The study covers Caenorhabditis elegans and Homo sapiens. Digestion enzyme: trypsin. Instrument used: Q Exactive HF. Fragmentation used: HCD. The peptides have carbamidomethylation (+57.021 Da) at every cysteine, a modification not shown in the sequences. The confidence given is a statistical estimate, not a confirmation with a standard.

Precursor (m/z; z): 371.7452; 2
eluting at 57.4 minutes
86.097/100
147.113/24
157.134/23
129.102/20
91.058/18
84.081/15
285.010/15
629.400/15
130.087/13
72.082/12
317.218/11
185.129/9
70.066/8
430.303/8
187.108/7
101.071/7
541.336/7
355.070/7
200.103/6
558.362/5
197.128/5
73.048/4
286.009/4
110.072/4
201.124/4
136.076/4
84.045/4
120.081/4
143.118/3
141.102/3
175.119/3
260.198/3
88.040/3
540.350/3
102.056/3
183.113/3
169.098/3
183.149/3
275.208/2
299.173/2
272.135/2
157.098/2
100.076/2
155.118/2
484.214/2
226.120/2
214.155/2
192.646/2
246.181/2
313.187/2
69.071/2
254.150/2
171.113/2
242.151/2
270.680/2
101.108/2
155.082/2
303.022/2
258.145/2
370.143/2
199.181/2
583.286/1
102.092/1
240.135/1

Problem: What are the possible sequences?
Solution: LAQIGLK
Estimated confidence: very strong

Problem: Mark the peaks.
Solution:
ion	m/z
y1	147.113
y2	260.198
y3	317.218
y4	430.303
y5	558.362
y6	629.400
b2	185.129
b3	313.187
y1-H2O	129.102
y1-NH3	130.087
y5-NH3	541.336
a2	157.134
int. IG-CO	143.118
int. IG	171.113
int. AQ	200.103
int. QI-CO	214.155
int. QI	242.151
int. QIG	299.173
Q-NH3 immonium	84.045
K-NH3 immonium	84.081
L/I immonium	86.097
Q immonium	101.071
K immonium	101.108

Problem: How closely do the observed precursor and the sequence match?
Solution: The theoretical m/z is 371.7447, which gives an error of +1.3 ppm.